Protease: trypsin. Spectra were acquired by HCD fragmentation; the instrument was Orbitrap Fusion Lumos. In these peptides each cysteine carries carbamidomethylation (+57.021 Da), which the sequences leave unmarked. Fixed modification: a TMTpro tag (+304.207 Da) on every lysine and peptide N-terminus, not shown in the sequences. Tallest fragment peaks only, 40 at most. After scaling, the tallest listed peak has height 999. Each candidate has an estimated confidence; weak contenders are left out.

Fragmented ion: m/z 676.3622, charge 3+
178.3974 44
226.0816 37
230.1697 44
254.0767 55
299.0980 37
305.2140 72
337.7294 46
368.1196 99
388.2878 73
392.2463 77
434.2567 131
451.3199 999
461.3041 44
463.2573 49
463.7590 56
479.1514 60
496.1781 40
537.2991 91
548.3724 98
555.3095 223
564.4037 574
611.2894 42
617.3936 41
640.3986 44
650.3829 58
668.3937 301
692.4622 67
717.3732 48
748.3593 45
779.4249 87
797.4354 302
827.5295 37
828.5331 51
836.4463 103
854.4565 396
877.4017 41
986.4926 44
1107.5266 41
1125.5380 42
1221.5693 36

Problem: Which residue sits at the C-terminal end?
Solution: The residue is lysine (K).

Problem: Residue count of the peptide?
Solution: 13 amino acid residues.

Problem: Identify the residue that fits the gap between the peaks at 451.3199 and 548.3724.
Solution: Difference 97.0525, in line with proline (P) (residue mass 97.0528).

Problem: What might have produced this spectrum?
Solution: EPGEQASVPLS[Phospho]PK - 98%

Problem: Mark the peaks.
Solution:
cleaved tag: 305.2140
b1: 434.2567
y1: 451.3199
y5++: 463.2573
y5++ 13C: 463.7590
y2: 548.3724
y3-H3PO4: 617.3936
b4: 717.3732
y5-H3PO4: 827.5295

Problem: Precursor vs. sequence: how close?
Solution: From the calculated m/z, 676.3617, an error of +0.7 ppm follows.

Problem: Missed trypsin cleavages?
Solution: The peptide contains none.

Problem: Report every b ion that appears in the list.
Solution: b1 and b4.